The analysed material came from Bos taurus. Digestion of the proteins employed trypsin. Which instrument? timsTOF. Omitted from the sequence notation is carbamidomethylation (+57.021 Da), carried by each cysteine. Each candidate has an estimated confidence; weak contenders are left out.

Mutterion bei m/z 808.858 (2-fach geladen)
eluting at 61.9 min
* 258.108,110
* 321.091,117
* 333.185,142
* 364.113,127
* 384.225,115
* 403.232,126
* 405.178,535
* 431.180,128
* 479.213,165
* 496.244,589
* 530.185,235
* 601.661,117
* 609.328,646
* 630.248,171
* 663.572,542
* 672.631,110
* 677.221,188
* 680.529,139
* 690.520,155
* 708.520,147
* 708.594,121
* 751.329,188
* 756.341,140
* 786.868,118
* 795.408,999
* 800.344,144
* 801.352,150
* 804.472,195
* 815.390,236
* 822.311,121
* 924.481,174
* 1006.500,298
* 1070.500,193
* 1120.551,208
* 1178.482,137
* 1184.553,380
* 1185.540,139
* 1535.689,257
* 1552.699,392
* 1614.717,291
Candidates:
* DM[Oxidation]GLNM[Oxidation]QWLYSAR	99%
PTMs: oxidation on M2 and oxidation on M6
Formula: C69H105N19O22S2
Backbone bonds with an ion: 7 of 12
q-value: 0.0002
Source protein: Transferrin receptor protein 1 (TFRC, A0AAA9U1C1)
Position in protein: 680-692
Annotation:
y6+ 795.408
y5+ 609.328
y4+ 496.244
y9+ 1184.553
y8-CH4SO+ 1006.500
b5-NH3+ 530.185
y9-CH4SO+ 1120.551
y8+ 1070.500
b6-NH3+ 677.221
y12++ 751.329
b6-CH4SO+ 630.248
y4-NH3+ 479.213
p-NH3++ 800.344
y3+ 333.185
b7+ 822.311